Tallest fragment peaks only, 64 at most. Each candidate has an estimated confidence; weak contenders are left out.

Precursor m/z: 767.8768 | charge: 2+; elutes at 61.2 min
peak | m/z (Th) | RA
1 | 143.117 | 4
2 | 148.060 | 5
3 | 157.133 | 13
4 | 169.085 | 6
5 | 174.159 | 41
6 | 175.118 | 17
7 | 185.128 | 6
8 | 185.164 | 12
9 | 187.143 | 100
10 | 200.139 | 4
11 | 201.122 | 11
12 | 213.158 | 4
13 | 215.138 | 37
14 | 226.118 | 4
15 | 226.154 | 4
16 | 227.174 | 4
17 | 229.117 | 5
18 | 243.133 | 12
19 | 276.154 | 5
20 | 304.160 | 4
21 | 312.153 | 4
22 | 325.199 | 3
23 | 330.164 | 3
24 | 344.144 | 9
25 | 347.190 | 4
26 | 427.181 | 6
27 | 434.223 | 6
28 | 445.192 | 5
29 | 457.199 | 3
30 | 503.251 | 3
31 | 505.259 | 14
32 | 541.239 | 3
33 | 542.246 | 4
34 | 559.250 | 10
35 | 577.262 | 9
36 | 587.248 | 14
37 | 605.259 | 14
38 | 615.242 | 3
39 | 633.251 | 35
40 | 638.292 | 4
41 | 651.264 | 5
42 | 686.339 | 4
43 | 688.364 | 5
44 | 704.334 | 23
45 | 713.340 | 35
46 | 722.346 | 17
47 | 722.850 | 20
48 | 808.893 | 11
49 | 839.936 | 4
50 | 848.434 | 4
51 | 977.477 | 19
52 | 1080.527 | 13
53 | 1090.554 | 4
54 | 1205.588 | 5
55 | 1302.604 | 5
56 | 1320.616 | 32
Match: TIDDLEETLASAKE
Conf.: confident
Formula: C64H107N15O28 | Calculated monoisotopic mass: 1533.7410 Da | Error: -1.3 ppm | Intensity explained: 40% | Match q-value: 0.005 | Protein: Tropomyosin alpha-4 chain (JEQ12_009056, A0A6P3E0T4) | Species: Ovis aries | Observed mass: 1533.739 Da
Peak assignments:
y1+	148.060
y2+	276.154
y3+	347.190
y4+	434.223
y5+	505.259
y8+	848.434
y9+	977.477
y10+	1090.554
y11+	1205.588
y12+	1320.616
b2+	215.138
b3+	330.164
b4+	445.192
y12-H2O+	1302.604
b3-H2O+	312.153
b4-H2O+	427.181
a2+	187.143
int. IDD	344.144

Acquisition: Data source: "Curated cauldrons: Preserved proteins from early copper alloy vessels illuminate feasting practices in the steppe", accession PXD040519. The sample derives from Ovis aries. Recorded for this sample: material: food residue from copper-alloy cauldron; setting: archaeological burial context; site: Inozemtsevo cauldron. Digestion of the proteins employed trypsin. Measured on Q Exactive.